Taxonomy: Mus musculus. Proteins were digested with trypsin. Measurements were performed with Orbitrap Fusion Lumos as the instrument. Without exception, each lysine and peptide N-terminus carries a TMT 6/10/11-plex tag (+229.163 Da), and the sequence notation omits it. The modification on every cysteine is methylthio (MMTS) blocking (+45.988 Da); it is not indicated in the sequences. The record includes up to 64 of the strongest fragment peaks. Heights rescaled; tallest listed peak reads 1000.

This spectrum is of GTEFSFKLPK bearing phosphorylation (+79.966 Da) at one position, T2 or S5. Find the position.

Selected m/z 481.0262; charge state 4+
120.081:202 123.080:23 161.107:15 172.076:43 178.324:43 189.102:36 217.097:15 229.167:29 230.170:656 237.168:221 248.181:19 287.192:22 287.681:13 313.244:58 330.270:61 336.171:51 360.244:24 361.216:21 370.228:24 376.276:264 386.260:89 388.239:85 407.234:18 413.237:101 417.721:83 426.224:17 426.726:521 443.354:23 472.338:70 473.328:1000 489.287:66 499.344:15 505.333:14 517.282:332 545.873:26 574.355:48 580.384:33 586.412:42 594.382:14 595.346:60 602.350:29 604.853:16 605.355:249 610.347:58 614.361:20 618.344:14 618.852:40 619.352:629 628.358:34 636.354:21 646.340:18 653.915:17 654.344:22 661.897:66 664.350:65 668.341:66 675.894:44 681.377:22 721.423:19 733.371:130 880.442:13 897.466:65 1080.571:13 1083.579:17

b2 at 388.239, b3 at 517.282 and b4 at 664.350 will fit S5 but will not fit T2. The modification resides on S5; written in full, GTEFS[+79.9663]FKLPK.

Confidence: 0.99
Identified fragments:
376.276 y1
473.328 y2
237.168 y2 2+
586.412 y3
472.338 y4 2+
545.873 y5 2+
287.192 b1
388.239 b2
517.282 b3
664.350 b4
668.341 b7 2+
580.384 y6-H3PO4 2+
653.915 y7-H3PO4 2+
370.228 b2-H2O
646.340 b4-H2O
733.371 b5-H3PO4
880.442 b6-H3PO4
619.352 b7-H3PO4 2+
675.894 b8-H3PO4 2+
360.244 a2
489.287 a3
636.354 a4
505.333 internal-FK
120.081 F immonium
230.170 intact tag